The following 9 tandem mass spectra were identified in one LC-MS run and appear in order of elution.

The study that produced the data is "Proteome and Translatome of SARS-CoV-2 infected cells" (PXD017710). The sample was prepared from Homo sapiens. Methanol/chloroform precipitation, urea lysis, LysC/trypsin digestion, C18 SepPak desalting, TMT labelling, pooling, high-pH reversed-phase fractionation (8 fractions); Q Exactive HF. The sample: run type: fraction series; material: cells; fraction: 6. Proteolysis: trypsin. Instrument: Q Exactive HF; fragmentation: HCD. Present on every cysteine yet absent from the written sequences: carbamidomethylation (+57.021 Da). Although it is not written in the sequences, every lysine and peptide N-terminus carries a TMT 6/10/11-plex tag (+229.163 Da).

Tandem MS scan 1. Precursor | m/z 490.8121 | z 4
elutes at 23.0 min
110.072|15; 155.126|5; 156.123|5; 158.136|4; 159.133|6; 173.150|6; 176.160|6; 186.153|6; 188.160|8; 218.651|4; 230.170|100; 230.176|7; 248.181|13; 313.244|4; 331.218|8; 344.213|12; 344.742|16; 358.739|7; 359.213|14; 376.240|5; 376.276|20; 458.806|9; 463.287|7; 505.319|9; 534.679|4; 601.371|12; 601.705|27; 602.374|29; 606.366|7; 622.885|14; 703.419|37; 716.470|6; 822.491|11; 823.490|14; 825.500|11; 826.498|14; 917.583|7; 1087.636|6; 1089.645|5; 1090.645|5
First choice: EKPSKPTEK
Estimated probability: 99%
Competing matches: nothing close
Precursor error: +0.9 ppm | Order not fixed by the main ion series: P3-K5
Marked peaks:
230.17: cleaved tag
331.22: a1
358.74: b2^2
359.21: b1
376.28: y1
505.32: y2
534.68: y8^3
606.37: y3
622.89: y7^2
703.42: y4
716.47: b2

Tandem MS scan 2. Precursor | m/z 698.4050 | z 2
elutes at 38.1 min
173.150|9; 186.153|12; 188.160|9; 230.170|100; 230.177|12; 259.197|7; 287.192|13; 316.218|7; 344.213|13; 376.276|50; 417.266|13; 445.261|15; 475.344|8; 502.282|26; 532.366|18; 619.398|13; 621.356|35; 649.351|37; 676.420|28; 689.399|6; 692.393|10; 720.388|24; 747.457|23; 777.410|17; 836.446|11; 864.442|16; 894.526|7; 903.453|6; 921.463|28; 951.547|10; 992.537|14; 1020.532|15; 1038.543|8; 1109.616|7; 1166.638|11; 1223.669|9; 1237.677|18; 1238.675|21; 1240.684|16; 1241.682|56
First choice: GGTGFAGSGVK
Estimated probability: 99%
Competing matches: nothing close
Precursor error: +2.2 ppm | Order not fixed by the main ion series: none
Marked peaks:
230.17: cleaved tag
259.20: a1
287.19: b1
316.22: a2
344.21: b2
376.28: y1
417.27: a3
445.26: b3
475.34: y2
502.28: b4
532.37: y3
619.40: y4
621.36: a5
649.35: b5
676.42: y5
689.40: prec-H2O^2
692.39: a6
720.39: b6
747.46: y6
777.41: b7
836.45: a8
864.44: b8
894.53: y7
903.45: b9-H2O
921.46: b9
951.55: y8
992.54: a10
1020.53: b10
1109.62: y10

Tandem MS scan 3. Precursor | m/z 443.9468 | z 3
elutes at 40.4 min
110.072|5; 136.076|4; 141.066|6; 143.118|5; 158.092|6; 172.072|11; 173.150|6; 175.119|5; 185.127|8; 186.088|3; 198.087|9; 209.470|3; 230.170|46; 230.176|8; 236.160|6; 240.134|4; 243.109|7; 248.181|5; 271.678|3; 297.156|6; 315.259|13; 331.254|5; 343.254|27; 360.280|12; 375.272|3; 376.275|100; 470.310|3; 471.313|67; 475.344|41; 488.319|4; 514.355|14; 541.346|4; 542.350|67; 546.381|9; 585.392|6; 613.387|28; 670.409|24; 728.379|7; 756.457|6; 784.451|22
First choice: LQAAGNAVK
Estimated probability: 99%
Competing matches: nothing close
Precursor error: +0.3 ppm | Order not fixed by the main ion series: none
Marked peaks:
158.09: int. NA-CO
172.07: int. GN
186.09: int. NA
230.17: cleaved tag
243.11: int. AGN
315.26: a1
343.25: b1
376.28: y1
471.31: b2
475.34: y2
514.36: a3
542.35: b3
546.38: y3
585.39: a4
613.39: b4
670.41: b5
756.46: a6
784.45: b6

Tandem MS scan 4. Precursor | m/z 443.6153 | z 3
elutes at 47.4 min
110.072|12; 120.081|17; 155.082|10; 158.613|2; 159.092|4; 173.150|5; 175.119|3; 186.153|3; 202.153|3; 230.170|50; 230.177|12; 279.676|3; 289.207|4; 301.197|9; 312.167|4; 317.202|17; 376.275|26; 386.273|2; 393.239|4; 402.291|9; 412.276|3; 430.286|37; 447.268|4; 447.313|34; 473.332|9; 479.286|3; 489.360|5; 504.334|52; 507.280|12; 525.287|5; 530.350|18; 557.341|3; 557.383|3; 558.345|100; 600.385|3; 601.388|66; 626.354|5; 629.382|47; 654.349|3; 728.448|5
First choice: SLQAVPGAK
Estimated probability: 99%
Competing matches: nothing close
Precursor error: +0.9 ppm | Order not fixed by the main ion series: none
Marked peaks:
155.08: int. PG
230.17: cleaved tag
289.21: a1
301.20: y4^2
317.20: b1
376.28: y1
402.29: a2
412.28: b2-H2O
430.29: b2
447.31: y2
504.33: y3
530.35: a3
558.35: b3
601.39: y4
629.38: b4
728.45: b5

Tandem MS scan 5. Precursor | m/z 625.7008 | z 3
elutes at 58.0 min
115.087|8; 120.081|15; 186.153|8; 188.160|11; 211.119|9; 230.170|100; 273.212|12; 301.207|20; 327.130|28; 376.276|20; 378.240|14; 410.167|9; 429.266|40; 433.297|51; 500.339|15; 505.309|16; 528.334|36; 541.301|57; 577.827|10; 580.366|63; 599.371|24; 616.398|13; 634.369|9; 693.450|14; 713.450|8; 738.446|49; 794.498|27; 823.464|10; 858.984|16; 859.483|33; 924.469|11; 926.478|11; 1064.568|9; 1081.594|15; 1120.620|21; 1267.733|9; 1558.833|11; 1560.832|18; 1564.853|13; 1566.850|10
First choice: AQVARPGGDTIFGK
Estimated probability: 99%
Competing matches: nothing close
Precursor error: +1.4 ppm | Order not fixed by the main ion series: P6-D9
Marked peaks:
120.08: imm(F)
230.17: cleaved tag
273.21: a1
301.21: b1
327.13: int. PGGD
376.28: y1
378.24: b5^2
429.27: b2
433.30: y2
500.34: a3
528.33: b3
541.30: b9^2
580.37: y3
599.37: b4
693.45: y4
738.45: b5-NH3
794.50: y5
1064.57: b9-NH3
1081.59: b9
1120.62: y9

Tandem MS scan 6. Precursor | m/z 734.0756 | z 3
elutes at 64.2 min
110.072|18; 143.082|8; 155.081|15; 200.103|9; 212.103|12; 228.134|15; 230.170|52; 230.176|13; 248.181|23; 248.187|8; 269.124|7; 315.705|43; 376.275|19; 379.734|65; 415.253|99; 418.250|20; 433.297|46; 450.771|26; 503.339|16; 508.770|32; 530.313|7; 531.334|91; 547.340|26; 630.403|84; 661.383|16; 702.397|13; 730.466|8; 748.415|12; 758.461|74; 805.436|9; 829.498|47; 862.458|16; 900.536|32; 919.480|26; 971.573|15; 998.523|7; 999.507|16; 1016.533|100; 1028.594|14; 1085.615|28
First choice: TSIVQAAAGGVPGGGSNNGK
Estimated probability: 99%
Competing matches: nothing close
Precursor error: +1.6 ppm | Order not fixed by the main ion series: T1-S2
Marked peaks:
143.08: int. AA
155.08: int. PG
200.10: int. QA
212.10: int. PGG
228.13: int. VQ
230.17: cleaved tag
269.12: int. PGGG
376.28: y1
418.25: b2
433.30: y2
503.34: a3
508.77: y9^2
530.31: y3-NH3
531.33: b3
547.34: y3
630.40: b4
661.38: y4
730.47: a5
748.42: y5
758.46: b5
805.44: y6
829.50: b6
862.46: y7
900.54: b7
919.48: y8
971.57: b8
998.52: y9-H2O
999.51: y9-NH3
1016.53: y9
1028.59: b9
1085.62: b10

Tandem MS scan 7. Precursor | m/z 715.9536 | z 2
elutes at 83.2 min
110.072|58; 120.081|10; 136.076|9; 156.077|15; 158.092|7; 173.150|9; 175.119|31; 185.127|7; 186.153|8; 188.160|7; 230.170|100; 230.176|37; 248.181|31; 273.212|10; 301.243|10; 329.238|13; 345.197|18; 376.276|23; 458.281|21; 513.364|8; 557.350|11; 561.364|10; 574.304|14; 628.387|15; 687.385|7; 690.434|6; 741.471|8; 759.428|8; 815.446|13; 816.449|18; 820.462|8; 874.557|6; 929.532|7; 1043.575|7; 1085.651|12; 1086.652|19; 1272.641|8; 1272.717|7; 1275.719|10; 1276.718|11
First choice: VEVALSNIK
Estimated probability: 99%
Competing matches: nothing close
Precursor error: +1.1 ppm | Order not fixed by the main ion series: S6-I8
Marked peaks:
230.17: cleaved tag
301.24: a1
329.24: b1
376.28: y1
458.28: b2
557.35: b3
628.39: b4
690.43: y4
741.47: b5
874.56: y6

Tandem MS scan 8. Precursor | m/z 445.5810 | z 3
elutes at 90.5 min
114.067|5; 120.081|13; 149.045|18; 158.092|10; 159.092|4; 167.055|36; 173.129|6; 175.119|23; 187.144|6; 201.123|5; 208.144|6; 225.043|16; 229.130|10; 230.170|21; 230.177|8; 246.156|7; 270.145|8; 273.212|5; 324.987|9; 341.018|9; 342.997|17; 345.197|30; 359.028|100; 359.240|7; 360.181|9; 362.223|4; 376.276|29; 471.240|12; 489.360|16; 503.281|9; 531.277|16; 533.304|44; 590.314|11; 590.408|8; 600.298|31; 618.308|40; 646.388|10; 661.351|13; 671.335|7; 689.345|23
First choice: DWSALSSLAR
Estimated probability: 99%
Competing matches: nothing close
Precursor error: +1.4 ppm | Order not fixed by the main ion series: none
Marked peaks:
158.09: y1-NH3
159.09: imm(W)
173.13: int. LS-CO
175.12: y1
201.12: int. LS
229.13: y2-NH3
230.17: cleaved tag
246.16: y2
345.20: b1
359.24: y3
503.28: a2
531.28: b2
533.30: y5
590.31: a3
600.30: b3-H2O
618.31: b3
646.39: y6
661.35: a4
671.34: b4-H2O
689.35: b4

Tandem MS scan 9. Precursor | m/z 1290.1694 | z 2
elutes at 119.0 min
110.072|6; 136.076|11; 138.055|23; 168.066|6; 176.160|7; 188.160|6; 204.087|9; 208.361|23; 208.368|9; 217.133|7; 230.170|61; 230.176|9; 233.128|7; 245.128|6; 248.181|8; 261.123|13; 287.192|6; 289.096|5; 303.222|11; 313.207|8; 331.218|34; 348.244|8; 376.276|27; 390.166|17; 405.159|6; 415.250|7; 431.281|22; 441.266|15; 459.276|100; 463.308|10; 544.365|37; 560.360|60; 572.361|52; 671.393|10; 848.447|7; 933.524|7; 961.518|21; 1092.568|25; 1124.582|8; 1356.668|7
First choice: TQLPYEYYSLPFCQPSK
Estimated probability: 99%
Competing matches: nothing close
Precursor error: +2.3 ppm | Order not fixed by the main ion series: P4-E6, Y8-L10, P11-F12, C13-Q14
Marked peaks:
136.08: imm(Y)
217.13: int. PF-CO
230.17: cleaved tag
233.13: int. PY-CO
245.13: int. PF
261.12: int. PY
289.10: int. CQ
303.22: a1
331.22: b1
376.28: y1
390.17: int. PYE
405.16: int. PFC
431.28: a2
441.27: b2-H2O
459.28: b2
463.31: y2
544.37: a3
560.36: y3
572.36: b3
671.39: y4-NH3
848.45: y5
933.52: a6
961.52: b6
1092.57: y7
1124.58: b7
1356.67: b9-H2O